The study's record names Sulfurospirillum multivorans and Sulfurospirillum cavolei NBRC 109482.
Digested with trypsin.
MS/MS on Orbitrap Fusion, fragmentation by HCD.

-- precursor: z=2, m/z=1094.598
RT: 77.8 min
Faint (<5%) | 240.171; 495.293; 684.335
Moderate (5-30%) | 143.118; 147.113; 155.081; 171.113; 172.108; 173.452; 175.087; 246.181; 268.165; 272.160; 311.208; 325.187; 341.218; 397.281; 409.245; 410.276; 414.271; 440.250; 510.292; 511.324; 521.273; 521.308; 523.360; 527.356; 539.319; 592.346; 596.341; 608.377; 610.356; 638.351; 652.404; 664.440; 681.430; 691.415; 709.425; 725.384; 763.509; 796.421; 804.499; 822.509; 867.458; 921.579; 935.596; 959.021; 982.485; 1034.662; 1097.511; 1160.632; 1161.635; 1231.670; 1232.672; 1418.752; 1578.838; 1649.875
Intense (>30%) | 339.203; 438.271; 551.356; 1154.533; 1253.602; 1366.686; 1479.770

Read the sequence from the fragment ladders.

The precursor ion (m/z 1094.598, charge 2+) has a neutral mass of 2187.181 Da.

y ladder as read from the C-terminus, with water plus a proton (19.018) as the base:
y1 147.113: +128.095 = K
y2 246.181: +99.068 = V
y3 409.245: +163.064 = Y
y4 510.292: +101.047 = T
y5 638.351: +128.059 = Q
y6 725.384: +87.033 = S
y7 796.421: +71.037 = A
y8 867.458: +71.037 = A
y9 982.485: +115.027 = D
y10 1097.511: +115.026 = D
y11 1154.533: +57.022 = G
y12 1253.602: +99.069 = V
y13 1366.686: +113.084 = L/I
y14 1479.770: +113.084 = L/I
y15 1578.838: +99.068 = V
y16 1649.875: +71.037 = A
Whole peptide (MH+) minus the last y ion: 538.31 = a stretch of undetermined residues

b-ion ladder, read starting at the N-terminus, from a single proton (1.007):
b2 171.113: +170.106 = a gap (could be A + V, or G + L/I, in either order)
b3 272.160: +101.047 = T
b? 539.319: +267.159 = a stretch of undetermined residues
b? 610.356: +71.037 = A
b? 709.425: +99.069 = V
b? 822.509: +113.084 = L/I
b? 935.596: +113.087 = L/I
b? 1034.662: +99.066 = V

Result: (170.106 Da)T(267.159 Da)AVLLVGDDAASQTYVK, incomplete where a mass is shown. L = Leu or Ile.

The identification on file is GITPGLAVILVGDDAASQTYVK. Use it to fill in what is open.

The gap of 170.106 is GI, calculated 170.106.
The gap of 267.159 is PGL, calculated 267.158.
Whole peptide: calculated 2187.179 Da, measured 2187.181.

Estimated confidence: 99%
Annotated peaks: {"1154.533": "y11", "1366.686": "y13", "1253.602": "y12", "438.271": "internal-PGLAV", "1479.770": "y14", "339.203": "internal-PGLA", "551.356": "internal-PGLAVI", "709.425": "b8", "268.165": "internal-PGL", "822.509": "b9", "959.021": "y19^2+", "539.319": "b6", "725.384": "y6", "1578.838": "y15", "610.356": "b7", "1097.511": "y10", "1649.875": "y16", "982.485": "y9", "521.308": "b6-18", "867.458": "y8", "510.292": "y4", "691.415": "b8-18", "935.596": "b10", "171.113": "b2", "796.421": "y7", "246.181": "y2", "272.160": "b3", "155.081": "internal-PG", "592.346": "b7-18", "511.324": "a6", "147.113": "y1", "409.245": "y3", "804.499": "b9-18", "143.118": "a2", "1034.662": "b11", "681.430": "a8", "397.281": "internal-LAVI", "638.351": "y5", "341.218": "internal-GLAV"}